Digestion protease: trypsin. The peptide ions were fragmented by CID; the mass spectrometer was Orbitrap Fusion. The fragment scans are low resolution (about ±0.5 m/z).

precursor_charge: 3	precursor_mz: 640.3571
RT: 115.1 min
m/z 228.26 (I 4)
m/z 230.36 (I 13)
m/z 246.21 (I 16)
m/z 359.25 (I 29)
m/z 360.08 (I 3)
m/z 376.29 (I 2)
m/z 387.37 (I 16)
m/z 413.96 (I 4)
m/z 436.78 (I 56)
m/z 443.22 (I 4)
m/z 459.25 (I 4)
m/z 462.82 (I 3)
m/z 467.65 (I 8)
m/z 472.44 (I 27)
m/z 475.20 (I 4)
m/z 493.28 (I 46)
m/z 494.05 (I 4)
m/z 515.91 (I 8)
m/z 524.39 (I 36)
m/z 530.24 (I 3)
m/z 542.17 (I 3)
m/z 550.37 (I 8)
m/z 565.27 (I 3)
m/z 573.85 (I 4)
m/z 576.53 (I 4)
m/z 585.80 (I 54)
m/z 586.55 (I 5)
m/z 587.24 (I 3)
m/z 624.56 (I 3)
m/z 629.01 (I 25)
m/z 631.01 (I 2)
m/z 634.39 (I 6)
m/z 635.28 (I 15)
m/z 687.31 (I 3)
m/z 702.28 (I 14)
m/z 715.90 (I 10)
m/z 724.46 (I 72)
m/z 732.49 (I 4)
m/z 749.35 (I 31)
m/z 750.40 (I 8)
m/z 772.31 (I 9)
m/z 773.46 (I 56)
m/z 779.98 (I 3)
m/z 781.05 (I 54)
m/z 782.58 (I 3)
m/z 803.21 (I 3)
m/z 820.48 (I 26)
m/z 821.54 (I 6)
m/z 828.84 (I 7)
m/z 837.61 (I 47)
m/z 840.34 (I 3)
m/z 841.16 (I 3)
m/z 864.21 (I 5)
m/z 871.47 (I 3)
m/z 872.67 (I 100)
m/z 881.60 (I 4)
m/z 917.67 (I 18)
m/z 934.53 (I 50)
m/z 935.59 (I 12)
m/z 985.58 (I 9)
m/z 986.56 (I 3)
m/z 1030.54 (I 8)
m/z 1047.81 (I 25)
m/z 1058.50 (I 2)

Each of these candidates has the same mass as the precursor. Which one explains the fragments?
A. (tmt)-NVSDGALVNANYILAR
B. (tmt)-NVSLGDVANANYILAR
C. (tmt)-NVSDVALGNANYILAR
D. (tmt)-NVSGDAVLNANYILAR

Candidate D. b and y ion matches: 14 for A, 11 for B, 11 for C and 18 for D.

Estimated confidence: 0.99
Fragment assignments: 246.21 (y2 +AR), 359.25 (y3 +L), 472.44 (y4 +I), 635.28 (y5 +Y), 749.35 (y6 +N), 820.48 (y7 +A), 934.53 (y8 +N), 1047.81 (y9 +L), 524.39 (y9^2), 573.85 (y10^2 +V), 443.22 (b2 +(tmt)-NV), 530.24 (b3 +S), 587.24 (b4 +G), 702.28 (b5 +D), 773.46 (b6 +A), 387.37 (b6^2), 436.78 (b7^2 +V), 985.58 (b8 +L), 493.28 (b8^2), 550.37 (b9^2 +N), 585.80 (b10^2 +A), 724.46 (b12^2 +NY), 781.05 (b13^2 +I), 837.61 (b14^2 +L), 872.67 (b7 or b15^2), 360.08 (y3+i), 750.40 (y6+i), 821.54 (y7+i), 935.59 (y8+i), 986.56 (b8+i)